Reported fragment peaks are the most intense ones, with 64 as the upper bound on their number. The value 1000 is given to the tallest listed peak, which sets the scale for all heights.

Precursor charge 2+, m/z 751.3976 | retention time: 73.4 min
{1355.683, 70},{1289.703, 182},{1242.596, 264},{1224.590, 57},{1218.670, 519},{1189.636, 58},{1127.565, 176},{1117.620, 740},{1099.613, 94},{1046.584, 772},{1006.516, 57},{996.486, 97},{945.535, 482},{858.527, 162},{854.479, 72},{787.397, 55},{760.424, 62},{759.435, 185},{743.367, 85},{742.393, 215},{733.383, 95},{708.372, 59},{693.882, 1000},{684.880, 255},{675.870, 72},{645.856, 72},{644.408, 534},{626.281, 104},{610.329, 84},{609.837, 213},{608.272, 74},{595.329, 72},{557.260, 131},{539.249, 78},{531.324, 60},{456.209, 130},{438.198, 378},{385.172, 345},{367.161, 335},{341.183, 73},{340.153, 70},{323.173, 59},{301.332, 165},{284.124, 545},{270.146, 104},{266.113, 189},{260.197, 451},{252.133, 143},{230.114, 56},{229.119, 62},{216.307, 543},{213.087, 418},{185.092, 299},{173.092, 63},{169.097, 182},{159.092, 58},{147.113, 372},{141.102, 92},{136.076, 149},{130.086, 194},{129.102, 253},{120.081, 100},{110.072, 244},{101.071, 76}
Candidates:
1) DPATATSVDLRDIK: firm, 99%
Modifications: none | Monoisotopic mass: 1500.7784 Da | Mass error: +1.5 ppm | Share of listed intensity explained: 80% | Bonds covered: 12 of 13 | From protein: T-complex protein 1 subunit delta (Cct4, P80315) | Location: 196-209 | Precursor neutral mass: 1500.781 Da | Peptide ends: one end was not made by the enzyme | Stretches of unproven order: S7-V8
Peak annotations:
- 147.113: y1
- 260.197: y2
- 531.324: y4
- 644.408: y5
- 759.435: y6
- 945.535: y8
- 1046.584: y9
- 1117.620: y10
- 1218.670: y11
- 609.837: y11^2
- 1289.703: y12
- 693.882: y13^2
- 213.087: b2
- 284.124: b3
- 385.172: b4
- 456.209: b5
- 557.260: b6
- 1127.565: b11
- 1242.596: b12
- 1355.683: b13
- 129.102: y1-H2O
- 130.086: y1-NH3
- 1099.613: y10-H2O
- 684.880: y13-H2O^2
- 266.113: b3-H2O
- 367.161: b4-H2O
- 438.198: b5-H2O
- 539.249: b6-H2O
- 626.281: b7-H2O
- 1224.590: b12-H2O
- 185.092: a2
- 742.393: precursor-H2O^2
- 141.102: internal PA-CO
- 169.097: internal PA
- 173.092: internal AT
- 229.119: internal DL
- 252.133: internal PAT-H2O
- 270.146: internal PAT
- 341.183: internal PATA

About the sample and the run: Source organism: Mus musculus. Conditions of this sample: strain: C57BL/10J; extract: SDS lysate, MED FASP LysC and trypsin digest. The proteins were cleaved with trypsin. Acquired on Q Exactive HF with HCD.